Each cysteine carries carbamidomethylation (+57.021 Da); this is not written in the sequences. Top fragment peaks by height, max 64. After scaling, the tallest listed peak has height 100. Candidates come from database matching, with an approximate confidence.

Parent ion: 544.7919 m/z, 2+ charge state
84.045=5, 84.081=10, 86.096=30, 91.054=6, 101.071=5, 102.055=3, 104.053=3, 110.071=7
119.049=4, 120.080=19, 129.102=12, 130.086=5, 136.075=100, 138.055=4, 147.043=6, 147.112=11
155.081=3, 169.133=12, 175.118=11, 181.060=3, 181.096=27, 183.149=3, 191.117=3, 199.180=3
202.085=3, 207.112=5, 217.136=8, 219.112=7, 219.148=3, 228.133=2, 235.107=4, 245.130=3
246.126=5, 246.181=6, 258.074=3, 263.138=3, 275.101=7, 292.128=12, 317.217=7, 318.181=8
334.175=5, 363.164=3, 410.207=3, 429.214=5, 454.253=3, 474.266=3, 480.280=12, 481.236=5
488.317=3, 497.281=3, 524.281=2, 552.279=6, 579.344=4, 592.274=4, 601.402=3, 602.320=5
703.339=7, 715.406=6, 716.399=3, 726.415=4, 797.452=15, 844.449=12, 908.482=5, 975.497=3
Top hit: YQAFVYAVK
Reliability: 0.99
Mods: none
Monoisotopic mass: 1087.5702 Da
Precursor error: -0.9 ppm
Order taken from the database: Y1-Q2
Identified fragments:
m/z 136.075: immonium Y
m/z 120.080: immonium F
m/z 797.452: y7
m/z 129.102: y1-H2O
m/z 292.128: b2
m/z 480.280: y4
m/z 147.112: y1
m/z 84.081: immonium K-NH3
m/z 318.181: int AFV
m/z 275.101: b2-NH3
m/z 317.217: y3
m/z 219.112: int AF
m/z 246.181: y2
m/z 207.112: int YA-CO
m/z 130.086: y1-NH3
m/z 84.045: immonium Q-NH3
m/z 334.175: int VYA
m/z 908.482: y8-NH3
m/z 101.071: immonium Q
m/z 726.415: y6
m/z 579.344: y5
m/z 592.274: b5-NH3
m/z 235.107: int YA
m/z 363.164: b3
m/z 191.117: int AF-CO
m/z 263.138: int VY
m/z 410.207: int FVY

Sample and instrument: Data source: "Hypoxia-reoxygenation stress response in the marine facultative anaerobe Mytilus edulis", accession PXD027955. Sample organism: Mytilus edulis. Conditions of this sample: material: digestive gland mitochondria; extract: phosphoprotein enrichment; treatment: normoxic control. Digested with trypsin. The mass spectrometer was Q Exactive.